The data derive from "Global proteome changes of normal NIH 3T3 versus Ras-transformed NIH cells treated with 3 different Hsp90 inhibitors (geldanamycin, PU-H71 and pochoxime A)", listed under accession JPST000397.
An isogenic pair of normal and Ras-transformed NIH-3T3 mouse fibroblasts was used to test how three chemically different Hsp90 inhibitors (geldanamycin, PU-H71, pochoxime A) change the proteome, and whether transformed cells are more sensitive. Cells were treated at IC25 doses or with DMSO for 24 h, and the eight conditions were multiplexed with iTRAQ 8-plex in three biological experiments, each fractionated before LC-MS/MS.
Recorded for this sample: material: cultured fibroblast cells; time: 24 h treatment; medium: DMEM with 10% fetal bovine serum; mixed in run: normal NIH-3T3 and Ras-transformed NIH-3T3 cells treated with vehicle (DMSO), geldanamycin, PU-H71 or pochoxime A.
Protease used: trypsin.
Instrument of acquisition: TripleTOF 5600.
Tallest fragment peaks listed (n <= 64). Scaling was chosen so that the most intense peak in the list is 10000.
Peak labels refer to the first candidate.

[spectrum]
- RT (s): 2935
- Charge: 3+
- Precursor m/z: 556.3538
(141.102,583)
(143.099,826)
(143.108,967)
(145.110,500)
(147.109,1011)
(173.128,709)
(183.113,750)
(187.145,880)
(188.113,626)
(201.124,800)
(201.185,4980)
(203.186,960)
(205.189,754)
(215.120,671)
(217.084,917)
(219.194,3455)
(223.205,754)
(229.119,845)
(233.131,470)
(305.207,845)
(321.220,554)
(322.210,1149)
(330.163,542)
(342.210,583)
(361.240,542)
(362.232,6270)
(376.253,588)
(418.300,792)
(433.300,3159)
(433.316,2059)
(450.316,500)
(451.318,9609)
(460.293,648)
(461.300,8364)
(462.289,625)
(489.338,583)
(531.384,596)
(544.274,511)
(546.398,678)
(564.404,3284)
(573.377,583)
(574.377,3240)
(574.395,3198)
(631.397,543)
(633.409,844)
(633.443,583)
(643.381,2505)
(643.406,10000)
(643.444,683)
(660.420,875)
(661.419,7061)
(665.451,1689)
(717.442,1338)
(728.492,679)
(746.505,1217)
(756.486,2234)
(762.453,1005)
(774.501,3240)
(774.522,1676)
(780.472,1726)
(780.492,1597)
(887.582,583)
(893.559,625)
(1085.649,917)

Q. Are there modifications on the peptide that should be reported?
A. Yes (an iTRAQ 8-plex tag on the N-terminus and an iTRAQ 8-plex tag on K10).

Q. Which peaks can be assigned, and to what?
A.
ion	m/z
y1	451.318
y2	564.404
y3	665.451
y4	780.472
y5	893.559
b1	362.232
b2	461.300
b3	574.395
b4	661.419
b5	774.501
b6	887.582
y4-18	762.453
b4-18	643.406
b5-18	756.486
b8-18	1085.649
a2	433.300
a3	546.398
a5	746.505
internal LS-28	173.128
internal LS-18	183.113
internal LS	201.124
internal ID	229.119
internal IDT	330.163

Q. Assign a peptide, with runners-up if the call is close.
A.
  [+304.2054]-GVLSLIDTLK[+304.2054], very high, 99%

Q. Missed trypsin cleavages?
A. No missed cleavages.